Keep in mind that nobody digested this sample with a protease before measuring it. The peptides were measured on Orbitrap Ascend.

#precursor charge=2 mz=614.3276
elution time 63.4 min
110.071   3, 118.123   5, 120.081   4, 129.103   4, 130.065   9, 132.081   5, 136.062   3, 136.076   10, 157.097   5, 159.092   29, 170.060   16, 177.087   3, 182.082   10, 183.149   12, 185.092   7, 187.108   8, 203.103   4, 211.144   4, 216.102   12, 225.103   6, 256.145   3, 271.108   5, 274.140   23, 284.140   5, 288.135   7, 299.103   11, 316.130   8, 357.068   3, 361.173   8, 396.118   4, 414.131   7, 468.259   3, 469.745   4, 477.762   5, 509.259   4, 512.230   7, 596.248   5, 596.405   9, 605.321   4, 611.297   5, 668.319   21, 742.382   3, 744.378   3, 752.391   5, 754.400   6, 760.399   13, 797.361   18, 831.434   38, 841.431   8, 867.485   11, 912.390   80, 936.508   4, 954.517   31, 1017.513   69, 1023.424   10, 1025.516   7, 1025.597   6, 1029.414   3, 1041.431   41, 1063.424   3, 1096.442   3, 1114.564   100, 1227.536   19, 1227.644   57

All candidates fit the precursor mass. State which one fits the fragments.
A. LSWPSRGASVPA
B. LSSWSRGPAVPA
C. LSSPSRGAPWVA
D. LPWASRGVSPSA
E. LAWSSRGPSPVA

D fits best. Matched b and y ions per candidate: 2 for A, 2 for B, 1 for C, 13 for D and 1 for E.

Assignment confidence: almost certain, 99%
Fragment assignments: 177.087 is y2+ +SA; 274.140 is y3+ +P; 361.173 is y4+ +S; 760.399 is y8+; 831.434 is y9+ +A; 1017.513 is y10+ +W; 509.259 is y10++; 1114.564 is y11+ +P; 211.144 is b2+ +LP; 468.259 is b4+ +WA; 867.485 is b8+; 954.517 is b9+ +S; 477.762 is b9++; 742.382 is y8-H2O+; 936.508 is b9-H2O+; 183.149 is a2+; 605.321 is precursor-H2O++; 1227.644 is precursor+; 129.103 is int(GV-CO); 157.097 is int(GV); 185.092 is int(SP); 187.108 is int(VS); 256.145 is int(PW-CO); 284.140 is int(PW); 159.092 is imm W
Probable co-eluting peptide: WEDEGVRACY, charge 2, m/z 614.26; its peaks: 182.082 is y1+; 316.130 is b2+; 512.230 is y4+; 611.297 is y5+; 668.319 is y6+; 797.361 is y7+; 912.390 is y8+; 1041.431 is y9+